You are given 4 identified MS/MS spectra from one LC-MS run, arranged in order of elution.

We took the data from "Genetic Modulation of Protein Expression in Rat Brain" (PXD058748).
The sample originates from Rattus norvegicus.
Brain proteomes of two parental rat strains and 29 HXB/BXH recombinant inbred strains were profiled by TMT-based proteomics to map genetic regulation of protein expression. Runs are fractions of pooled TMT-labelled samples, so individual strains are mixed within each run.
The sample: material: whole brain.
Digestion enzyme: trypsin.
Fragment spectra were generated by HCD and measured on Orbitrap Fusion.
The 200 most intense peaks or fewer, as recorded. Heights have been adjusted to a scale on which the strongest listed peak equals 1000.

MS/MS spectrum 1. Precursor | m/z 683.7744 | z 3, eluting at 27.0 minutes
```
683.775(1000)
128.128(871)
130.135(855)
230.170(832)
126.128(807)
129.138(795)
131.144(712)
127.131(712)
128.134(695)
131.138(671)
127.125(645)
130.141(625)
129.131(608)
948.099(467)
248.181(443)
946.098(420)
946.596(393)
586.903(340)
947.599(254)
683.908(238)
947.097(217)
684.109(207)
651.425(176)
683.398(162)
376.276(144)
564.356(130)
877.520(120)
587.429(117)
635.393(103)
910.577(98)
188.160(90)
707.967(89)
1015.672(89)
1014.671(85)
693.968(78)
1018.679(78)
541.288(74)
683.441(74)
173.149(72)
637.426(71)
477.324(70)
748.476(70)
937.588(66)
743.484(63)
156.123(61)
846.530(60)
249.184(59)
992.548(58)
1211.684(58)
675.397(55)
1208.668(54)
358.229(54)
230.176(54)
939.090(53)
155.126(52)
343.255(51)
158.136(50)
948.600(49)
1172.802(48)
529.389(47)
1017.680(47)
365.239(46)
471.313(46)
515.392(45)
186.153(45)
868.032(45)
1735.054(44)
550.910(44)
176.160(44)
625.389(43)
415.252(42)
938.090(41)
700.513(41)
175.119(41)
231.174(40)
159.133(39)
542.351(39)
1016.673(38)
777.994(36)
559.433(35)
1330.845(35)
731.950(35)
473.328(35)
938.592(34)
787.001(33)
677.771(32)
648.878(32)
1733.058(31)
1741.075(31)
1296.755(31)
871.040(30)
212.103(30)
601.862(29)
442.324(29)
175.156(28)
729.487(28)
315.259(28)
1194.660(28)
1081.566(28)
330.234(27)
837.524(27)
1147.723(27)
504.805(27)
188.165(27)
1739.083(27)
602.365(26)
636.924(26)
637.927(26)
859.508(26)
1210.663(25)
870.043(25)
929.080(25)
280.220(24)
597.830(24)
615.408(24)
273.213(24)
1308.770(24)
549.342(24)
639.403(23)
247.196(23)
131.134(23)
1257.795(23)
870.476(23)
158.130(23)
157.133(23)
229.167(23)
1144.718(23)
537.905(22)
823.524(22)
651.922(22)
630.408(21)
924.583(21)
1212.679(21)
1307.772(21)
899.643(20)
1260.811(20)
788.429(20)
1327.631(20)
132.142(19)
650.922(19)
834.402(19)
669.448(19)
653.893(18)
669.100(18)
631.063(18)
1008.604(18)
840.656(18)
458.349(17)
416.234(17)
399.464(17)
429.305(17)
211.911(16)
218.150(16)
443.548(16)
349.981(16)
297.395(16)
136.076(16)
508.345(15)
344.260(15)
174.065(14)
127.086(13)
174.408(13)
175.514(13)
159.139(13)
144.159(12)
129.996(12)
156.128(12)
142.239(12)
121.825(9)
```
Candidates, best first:
  [+229.1629]-K[+229.1629]LK[+229.1629]DELASTK[+229.1629] (very strong, 99%)
Fragment matches: y1 376.276 | y2 477.324 | y3 564.356 | y4 635.393 | y5 748.476 | y6 877.520 | y7 992.548 | y9^2+ 731.950 | b1 587.429 | b2 700.513 | b3^2+ 529.389 | b4 1172.802 | b4^2+ 586.903 | b5^2+ 651.425 | b6^2+ 707.967 | b7^2+ 743.484 | b8^2+ 787.001 | b9^2+ 837.524 | y6-H2O 859.508 | b8-H2O^2+ 777.994 | a1 559.433 | prec-H2O^3+ 677.771 | prec^3+ 683.775 | cleaved tag 230.170 | tag reporter 126.128 | tag reporter 127.125 | tag reporter 127.131 | tag reporter 128.128 | tag reporter 128.134 | tag reporter 129.131 | tag reporter 129.138 | tag reporter 130.135 | tag reporter 130.141 | tag reporter 131.134 | tag reporter 131.138 | tag reporter 131.144 | tag reporter iso1 132.142 | cleaved tag iso1 231.174 | b5^2+ iso1 651.922 | prec^3+ iso1 684.109

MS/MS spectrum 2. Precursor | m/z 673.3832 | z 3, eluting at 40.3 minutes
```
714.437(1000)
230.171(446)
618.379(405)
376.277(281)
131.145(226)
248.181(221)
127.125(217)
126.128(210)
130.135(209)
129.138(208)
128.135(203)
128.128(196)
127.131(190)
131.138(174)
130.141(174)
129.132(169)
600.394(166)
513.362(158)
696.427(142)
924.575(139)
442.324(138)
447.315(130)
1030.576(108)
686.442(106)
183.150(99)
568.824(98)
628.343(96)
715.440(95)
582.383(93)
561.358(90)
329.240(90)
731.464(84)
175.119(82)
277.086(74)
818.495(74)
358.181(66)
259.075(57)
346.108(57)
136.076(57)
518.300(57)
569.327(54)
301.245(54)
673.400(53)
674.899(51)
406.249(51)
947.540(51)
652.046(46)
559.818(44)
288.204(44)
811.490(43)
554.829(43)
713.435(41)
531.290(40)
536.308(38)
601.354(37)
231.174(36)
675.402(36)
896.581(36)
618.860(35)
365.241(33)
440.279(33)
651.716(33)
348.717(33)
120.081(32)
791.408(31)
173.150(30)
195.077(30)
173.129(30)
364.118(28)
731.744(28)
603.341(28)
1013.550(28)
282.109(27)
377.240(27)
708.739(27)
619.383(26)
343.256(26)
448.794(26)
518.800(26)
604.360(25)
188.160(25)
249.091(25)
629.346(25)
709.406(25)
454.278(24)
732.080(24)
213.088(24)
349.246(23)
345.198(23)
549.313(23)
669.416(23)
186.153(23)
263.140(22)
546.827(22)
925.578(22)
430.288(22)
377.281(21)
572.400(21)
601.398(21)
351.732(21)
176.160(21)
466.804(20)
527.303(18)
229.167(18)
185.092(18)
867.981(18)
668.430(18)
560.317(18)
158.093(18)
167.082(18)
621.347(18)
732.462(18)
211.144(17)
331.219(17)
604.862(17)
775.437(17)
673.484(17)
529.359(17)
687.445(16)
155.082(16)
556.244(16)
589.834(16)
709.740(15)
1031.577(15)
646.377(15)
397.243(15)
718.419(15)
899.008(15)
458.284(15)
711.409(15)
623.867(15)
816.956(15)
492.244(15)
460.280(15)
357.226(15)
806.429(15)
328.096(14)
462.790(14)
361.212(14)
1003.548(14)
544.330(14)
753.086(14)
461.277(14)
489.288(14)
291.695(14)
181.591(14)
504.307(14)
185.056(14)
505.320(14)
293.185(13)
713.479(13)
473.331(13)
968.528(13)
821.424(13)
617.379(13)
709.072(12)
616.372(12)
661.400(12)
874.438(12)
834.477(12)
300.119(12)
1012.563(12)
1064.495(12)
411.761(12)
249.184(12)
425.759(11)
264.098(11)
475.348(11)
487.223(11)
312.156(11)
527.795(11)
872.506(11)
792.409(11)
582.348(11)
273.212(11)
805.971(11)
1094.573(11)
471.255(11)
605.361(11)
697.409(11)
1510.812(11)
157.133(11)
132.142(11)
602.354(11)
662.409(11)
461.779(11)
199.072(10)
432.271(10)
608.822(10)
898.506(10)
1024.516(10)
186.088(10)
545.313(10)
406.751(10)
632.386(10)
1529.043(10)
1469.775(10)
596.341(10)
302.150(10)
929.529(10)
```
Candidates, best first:
  [+229.1629]-VLASNPIM[+15.9949]ESIGNAK[+229.1629] (very strong, 99%)
Fragment matches: y1 376.277 | y2 447.315 | y3 561.358 | y4 618.379 | y5 731.464 | y6 818.495 | y7 947.540 | y8 1094.573 | b1 329.240 | b2 442.324 | b3 513.362 | b4 600.394 | b5 714.437 | b6 811.490 | b7 924.575 | y2-NH3 430.288 | y3-NH3 544.330 | y4-NH3 601.354 | y7-H2O 929.529 | y8-CH4SO 1030.576 | b4-H2O 582.383 | b5-H2O 696.427 | b5-NH3 697.409 | a1 301.245 | a4 572.400 | a5 686.442 | a7 896.581 | int. NA-CO 158.093 | int. PI-CO 183.150 | int. NA 186.088 | int. PI 211.144 | int. M[+15.9949]E-CO 249.091 | int. M[+15.9949]E-H2O 259.075 | int. M[+15.9949]E 277.086 | int. M[+15.9949]ES-H2O 346.108 | int. PIM[+15.9949] 358.181 | int. M[+15.9949]ES 364.118 | int. PIM[+15.9949]E 487.223 | cleaved tag 230.171 | tag reporter 126.128 | tag reporter 127.125 | tag reporter 127.131 | tag reporter 128.128 | tag reporter 128.135 | tag reporter 129.132 | tag reporter 129.138 | tag reporter 130.135 | tag reporter 130.141 | tag reporter 131.138 | tag reporter 131.145 | tag reporter iso1 132.142 | cleaved tag iso1 231.174 | y1 iso1 377.281 | b4 iso1 601.398 | y4-NH3 iso1 602.354 | y4 iso1 619.383 | a5 iso1 687.445 | b5 iso1 715.440 | y5 iso1 732.462 | b7 iso1 925.578 | y8-CH4SO iso1 1031.577

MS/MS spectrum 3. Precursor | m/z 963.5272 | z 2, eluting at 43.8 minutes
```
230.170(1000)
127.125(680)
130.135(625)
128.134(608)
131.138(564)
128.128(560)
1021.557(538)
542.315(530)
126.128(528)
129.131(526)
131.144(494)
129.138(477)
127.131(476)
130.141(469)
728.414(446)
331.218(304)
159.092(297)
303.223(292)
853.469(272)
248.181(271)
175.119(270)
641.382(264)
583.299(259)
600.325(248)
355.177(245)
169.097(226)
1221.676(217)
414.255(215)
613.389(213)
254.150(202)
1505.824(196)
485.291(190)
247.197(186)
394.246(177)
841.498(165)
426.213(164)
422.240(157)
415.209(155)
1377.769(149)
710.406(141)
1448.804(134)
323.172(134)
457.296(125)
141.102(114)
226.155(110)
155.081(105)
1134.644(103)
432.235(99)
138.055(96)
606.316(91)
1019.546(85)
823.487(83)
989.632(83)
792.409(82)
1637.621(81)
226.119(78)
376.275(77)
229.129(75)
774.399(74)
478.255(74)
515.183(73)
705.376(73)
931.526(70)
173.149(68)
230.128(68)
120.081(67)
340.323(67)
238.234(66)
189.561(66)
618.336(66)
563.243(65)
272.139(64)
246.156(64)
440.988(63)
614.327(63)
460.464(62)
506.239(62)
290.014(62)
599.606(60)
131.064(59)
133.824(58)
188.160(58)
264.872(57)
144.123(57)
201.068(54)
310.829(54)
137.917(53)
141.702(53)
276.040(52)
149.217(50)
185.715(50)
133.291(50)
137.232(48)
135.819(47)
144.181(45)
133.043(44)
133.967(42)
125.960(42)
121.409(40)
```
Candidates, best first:
  [+229.1629]-TM[+15.9949]AGVSLPAPGVPAWAR (very strong, 99%)
Fragment matches: y1 175.119 | y2 246.156 | y3 432.235 | y5 600.325 | y8 853.469 | y10 1021.557 | y11 1134.644 | y12 1221.676 | y14 1377.769 | y15 1448.804 | b1 331.218 | b2 478.255 | b4 606.316 | b5 705.376 | b6 792.409 | y2-NH3 229.129 | y3-NH3 415.209 | y5-NH3 583.299 | b2-CH4SO 414.255 | b3-CH4SO 485.291 | b4-CH4SO 542.315 | b5-CH4SO 641.382 | b6-CH4SO 728.414 | b6-H2O 774.399 | b7-CH4SO 841.498 | a1 303.223 | prec-CH4SO^2+ 931.526 | int. APG 226.119 | int. PGV 254.150 | int. PAPG 323.172 | int. PAW 355.177 | int. PAPGV 422.240 | int. PAWA 426.213 | W immonium 159.092 | cleaved tag 230.170 | tag reporter 126.128 | tag reporter 127.125 | tag reporter 127.131 | tag reporter 128.128 | tag reporter 128.134 | tag reporter 129.131 | tag reporter 129.138 | tag reporter 130.135 | tag reporter 130.141 | tag reporter 131.138 | tag reporter 131.144

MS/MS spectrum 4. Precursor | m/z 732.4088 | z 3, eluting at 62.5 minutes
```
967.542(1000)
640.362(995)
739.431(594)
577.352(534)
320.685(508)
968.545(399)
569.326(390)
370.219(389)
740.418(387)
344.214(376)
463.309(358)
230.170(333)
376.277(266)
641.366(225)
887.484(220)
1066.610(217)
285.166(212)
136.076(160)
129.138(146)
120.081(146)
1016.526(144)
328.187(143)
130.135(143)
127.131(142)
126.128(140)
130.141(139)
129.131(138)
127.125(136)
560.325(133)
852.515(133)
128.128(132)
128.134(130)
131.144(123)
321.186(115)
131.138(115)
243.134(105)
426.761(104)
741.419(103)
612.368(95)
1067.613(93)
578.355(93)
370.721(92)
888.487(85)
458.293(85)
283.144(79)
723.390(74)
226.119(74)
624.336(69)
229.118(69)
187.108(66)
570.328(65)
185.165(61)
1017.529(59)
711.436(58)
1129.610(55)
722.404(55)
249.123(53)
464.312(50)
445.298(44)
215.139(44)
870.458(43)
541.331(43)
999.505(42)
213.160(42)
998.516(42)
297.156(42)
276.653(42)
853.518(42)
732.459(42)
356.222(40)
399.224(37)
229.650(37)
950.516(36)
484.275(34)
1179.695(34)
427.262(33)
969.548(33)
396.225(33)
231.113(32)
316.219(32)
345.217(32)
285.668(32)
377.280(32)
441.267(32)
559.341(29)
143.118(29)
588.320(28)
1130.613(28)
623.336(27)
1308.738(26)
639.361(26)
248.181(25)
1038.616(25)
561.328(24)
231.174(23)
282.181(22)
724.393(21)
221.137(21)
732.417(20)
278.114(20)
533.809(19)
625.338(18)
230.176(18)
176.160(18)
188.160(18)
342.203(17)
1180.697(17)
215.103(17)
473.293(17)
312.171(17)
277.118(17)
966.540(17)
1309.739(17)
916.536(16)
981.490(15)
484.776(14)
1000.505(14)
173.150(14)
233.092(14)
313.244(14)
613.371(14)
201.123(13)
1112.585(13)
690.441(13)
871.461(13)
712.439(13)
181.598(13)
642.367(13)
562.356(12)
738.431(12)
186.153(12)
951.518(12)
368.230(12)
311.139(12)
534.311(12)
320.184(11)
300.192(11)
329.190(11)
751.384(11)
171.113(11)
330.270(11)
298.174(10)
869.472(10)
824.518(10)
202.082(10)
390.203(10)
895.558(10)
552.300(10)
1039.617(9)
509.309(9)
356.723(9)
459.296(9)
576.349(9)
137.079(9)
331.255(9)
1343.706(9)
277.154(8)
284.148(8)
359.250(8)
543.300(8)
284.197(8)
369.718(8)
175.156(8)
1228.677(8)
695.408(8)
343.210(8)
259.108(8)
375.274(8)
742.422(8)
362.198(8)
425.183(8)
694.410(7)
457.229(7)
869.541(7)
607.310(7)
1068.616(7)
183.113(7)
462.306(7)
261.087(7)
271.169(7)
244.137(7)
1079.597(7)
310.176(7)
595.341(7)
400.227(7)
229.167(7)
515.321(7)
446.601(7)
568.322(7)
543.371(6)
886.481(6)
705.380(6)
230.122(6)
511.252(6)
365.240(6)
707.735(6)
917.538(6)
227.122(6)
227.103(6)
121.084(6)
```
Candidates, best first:
  [+229.1629]-NPQAVLDVLEFYNSK[+229.1629] (very strong, 99%)
Fragment matches: y1 376.277 | y2 463.309 | y3 577.352 | y4 740.418 | y5 887.484 | y6 1016.526 | y7 1129.610 | y8 1228.677 | y9 1343.706 | b1 344.214 | b2 441.267 | b3 569.326 | b4 640.362 | b5 739.431 | b6 852.515 | b7 967.542 | b8 1066.610 | b9 1179.695 | b10 1308.738 | y1-NH3 359.250 | y2-H2O 445.298 | y3-H2O 559.341 | y3-NH3 560.325 | y4-NH3 723.390 | y4-NH3^2+ 362.198 | y5-H2O 869.472 | y5-NH3 870.458 | y6-H2O 998.516 | y6-NH3 999.505 | y7-NH3 1112.585 | b3-NH3 552.300 | b4-NH3 623.336 | b5-NH3 722.404 | b7-NH3 950.516 | a1 316.219 | a3 541.331 | a4 612.368 | a5 711.436 | a6 824.518 | a8 1038.616 | int. AV-CO 143.118 | int. AV 171.113 | int. VL-CO 185.165 | int. DV-CO 187.108 | int. LD-CO 201.123 | int. NS 202.082 | int. VL 213.160 | int. DV 215.103 | int. LE-CO 215.139 | int. PQ 226.119 | int. LD 229.118 | int. LE 243.134 | int. EF-CO 249.123 | int. EF-H2O 259.108 | int. EF 277.118 | int. YN 278.114 | int. FY-CO 283.144 | int. AVL 284.197 | int. PQA 297.156 | int. FY 311.139 | int. VLD 328.187 | int. VLE 342.203 | int. LEF 390.203 | int. PQAV 396.225 | int. AVLD 399.224 | int. FYN 425.183 | int. DVLE 457.229 | int. PQAVL 509.309 | int. PQAVLD 624.336 | F immonium 120.081 | Y immonium 136.076 | cleaved tag 230.170 | tag reporter 126.128 | tag reporter 127.125 | tag reporter 127.131 | tag reporter 128.128 | tag reporter 128.134 | tag reporter 129.131 | tag reporter 129.138 | tag reporter 130.135 | tag reporter 130.141 | tag reporter 131.138 | tag reporter 131.144 | F immonium iso1 121.084 | Y immonium iso1 137.079 | int. PQ iso1 227.122 | int. LD iso1 230.122 | cleaved tag iso1 231.174 | int. LE iso1 244.137 | int. FY-CO iso1 284.148 | int. VLD iso1 329.190 | b1 iso1 345.217 | y1 iso1 377.280 | int. AVLD iso1 400.227 | y2 iso1 464.312 | y3-NH3 iso1 561.328 | b3 iso1 570.328 | y3 iso1 578.355 | a4 iso1 613.371 | int. PQAVLD iso1 625.338 | b4 iso1 641.366 | b4 iso2 642.367 | a5 iso1 712.439 | y4-NH3 iso1 724.393 | y4 iso1 741.419 | y4 iso2 742.422 | b6 iso1 853.518 | y5-NH3 iso1 871.461 | y5 iso1 888.487 | b7-NH3 iso1 951.518 | b7 iso1 968.545 | b7 iso2 969.548 | y6-NH3 iso1 1000.505 | y6 iso1 1017.529 | a8 iso1 1039.617 | b8 iso1 1067.613 | b8 iso2 1068.616 | y7 iso1 1130.613 | b9 iso1 1180.697 | b10 iso1 1309.739